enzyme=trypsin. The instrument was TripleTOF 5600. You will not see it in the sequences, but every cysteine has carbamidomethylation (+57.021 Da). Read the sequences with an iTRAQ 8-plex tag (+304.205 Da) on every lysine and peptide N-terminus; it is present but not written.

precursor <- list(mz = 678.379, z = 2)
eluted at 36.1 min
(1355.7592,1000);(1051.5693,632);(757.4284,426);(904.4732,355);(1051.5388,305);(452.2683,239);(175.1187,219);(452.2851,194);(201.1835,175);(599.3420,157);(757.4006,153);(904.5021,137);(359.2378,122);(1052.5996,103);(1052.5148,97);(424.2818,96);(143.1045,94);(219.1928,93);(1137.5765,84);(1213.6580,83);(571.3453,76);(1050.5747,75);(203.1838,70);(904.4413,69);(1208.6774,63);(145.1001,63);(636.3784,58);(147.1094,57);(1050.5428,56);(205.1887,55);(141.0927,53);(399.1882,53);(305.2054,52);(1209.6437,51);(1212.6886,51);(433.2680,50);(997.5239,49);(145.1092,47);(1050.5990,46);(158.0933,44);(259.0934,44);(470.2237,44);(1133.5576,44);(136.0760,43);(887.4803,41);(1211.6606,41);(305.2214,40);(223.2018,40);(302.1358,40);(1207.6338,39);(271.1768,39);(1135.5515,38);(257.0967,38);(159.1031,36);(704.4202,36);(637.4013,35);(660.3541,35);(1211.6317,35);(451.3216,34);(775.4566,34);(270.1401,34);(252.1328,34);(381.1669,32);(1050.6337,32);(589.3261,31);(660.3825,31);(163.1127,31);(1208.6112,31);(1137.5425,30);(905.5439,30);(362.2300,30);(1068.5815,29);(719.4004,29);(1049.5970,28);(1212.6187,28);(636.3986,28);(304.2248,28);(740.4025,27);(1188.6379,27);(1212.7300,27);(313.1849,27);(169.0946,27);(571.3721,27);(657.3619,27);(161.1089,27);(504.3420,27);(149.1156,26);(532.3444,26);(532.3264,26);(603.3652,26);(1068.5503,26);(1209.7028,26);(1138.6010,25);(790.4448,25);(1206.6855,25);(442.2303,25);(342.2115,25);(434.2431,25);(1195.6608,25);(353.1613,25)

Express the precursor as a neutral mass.
Applying (m/z − 1.00728) × 2 yields 1354.743 Da.

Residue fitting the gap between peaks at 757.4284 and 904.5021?
The spacing of 147.0737 matches phenylalanine (F), whose residue mass is 147.0684.

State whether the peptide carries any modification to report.
No modification to report.

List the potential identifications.
FFPATEALR (prob. 99%)

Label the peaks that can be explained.
1355.7592	p
757.4284	y7
175.1187	y1
452.2851	b1
599.3420	b2
904.5021	y8
359.2378	y3
424.2818	a1
571.3453	a2
1050.5428	b7-H2O
399.1882	PATE internal
997.5239	b6
158.0933	y1-NH3
470.2237	PATEA internal
302.1358	ATE internal
271.1768	y2-NH3
589.3261	y5
1068.5815	b7
740.4025	y7-NH3
342.2115	y3-NH3